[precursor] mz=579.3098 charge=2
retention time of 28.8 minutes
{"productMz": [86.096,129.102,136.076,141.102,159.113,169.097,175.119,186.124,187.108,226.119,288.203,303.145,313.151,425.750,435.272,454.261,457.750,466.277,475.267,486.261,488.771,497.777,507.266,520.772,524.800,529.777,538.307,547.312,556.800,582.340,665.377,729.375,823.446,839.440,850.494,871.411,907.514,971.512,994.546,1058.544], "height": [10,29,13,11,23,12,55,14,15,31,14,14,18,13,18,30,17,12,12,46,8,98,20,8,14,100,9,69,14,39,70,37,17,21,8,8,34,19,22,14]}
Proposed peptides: {"VSGK[Carbamidomethyl]M[Oxidation]FFLR": "fairly high, 90%"}
Modifications: carbamidomethylation on K4 and oxidation on M5
Chemical formula: C53H84N14O13S
Intensity explained: 77%
Backbone bonds with an ion: 8 of 8
Neutral mass: 1156.605 Da
Order taken from the database: none
Peak identities:
m/z 529.777: y8^2
m/z 497.777: y8-64^2
m/z 665.377: y5-64
m/z 547.312: precursor-64^2
m/z 175.119: y1
m/z 486.261: y7^2
m/z 582.340: y4
m/z 729.375: y5
m/z 907.514: y7-64
m/z 226.119: b3-18
m/z 454.261: y7-64^2
m/z 159.113: a2
m/z 994.546: y8-64
m/z 971.512: y7
m/z 435.272: y3
m/z 457.750: y6^2
m/z 187.108: b2
m/z 1058.544: y8
m/z 288.203: y2
m/z 425.750: y6-64^2
m/z 169.097: b2-18
m/z 86.096: imm. L/I
m/z 520.772: y8-18^2
m/z 850.494: y6-64

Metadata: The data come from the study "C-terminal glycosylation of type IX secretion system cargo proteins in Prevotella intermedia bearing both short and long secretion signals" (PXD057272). The sample under study is from Prevotella intermedia ATCC 25611 = DSM 20706. Recorded for this sample: strain: ATCC 25611; medium: brain-heart infusion and tryptic soy broth with hemin, vitamin K and cysteine; time: 24 h growth. Protease used: trypsin. The instrument in this experiment was Orbitrap Fusion Lumos.